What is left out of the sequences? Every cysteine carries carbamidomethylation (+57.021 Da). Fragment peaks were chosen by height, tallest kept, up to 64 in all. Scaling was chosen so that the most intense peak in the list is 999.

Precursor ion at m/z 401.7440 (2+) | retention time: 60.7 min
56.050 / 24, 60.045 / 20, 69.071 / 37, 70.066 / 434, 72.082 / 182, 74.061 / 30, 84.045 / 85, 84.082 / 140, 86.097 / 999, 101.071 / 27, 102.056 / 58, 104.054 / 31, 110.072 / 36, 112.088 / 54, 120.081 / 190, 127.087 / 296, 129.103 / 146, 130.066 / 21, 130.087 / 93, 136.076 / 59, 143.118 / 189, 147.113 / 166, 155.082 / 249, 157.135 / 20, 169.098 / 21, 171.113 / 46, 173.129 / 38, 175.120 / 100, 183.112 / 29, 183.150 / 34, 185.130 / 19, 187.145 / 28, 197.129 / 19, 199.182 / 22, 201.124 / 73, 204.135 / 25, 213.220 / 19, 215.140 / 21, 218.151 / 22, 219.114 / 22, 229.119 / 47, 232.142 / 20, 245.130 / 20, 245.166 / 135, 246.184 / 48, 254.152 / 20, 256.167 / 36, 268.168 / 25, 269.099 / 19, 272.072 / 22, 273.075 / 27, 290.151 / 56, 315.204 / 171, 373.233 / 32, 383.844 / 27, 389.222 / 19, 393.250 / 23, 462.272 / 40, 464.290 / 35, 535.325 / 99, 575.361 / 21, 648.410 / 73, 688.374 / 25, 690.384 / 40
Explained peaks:
70.066 immonium P
72.082 immonium V
84.082 immonium K-17
86.097 immonium L/I
120.081 immonium F
127.087 a2
129.103 y1-18
130.087 y1-17
147.113 y1
155.082 b2
157.135 LA-28 internal
185.130 LA internal
219.114 AF internal
246.184 y2
256.167 LAA internal
268.168 b3
290.151 AAF internal
373.233 y7^2
389.222 AAFV internal
393.250 y3
464.290 y4
535.325 y5
648.410 y6
Assignment: GPLAAFVK (high)
PTMs: none; Mass error: -1.8 ppm; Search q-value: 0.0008; Precursor neutral mass: 801.473 Da

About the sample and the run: Derived from Homo sapiens. Conditions of this sample: time: 3 h; method: label-free. Digestion was done with trypsin. Fragmentation: HCD.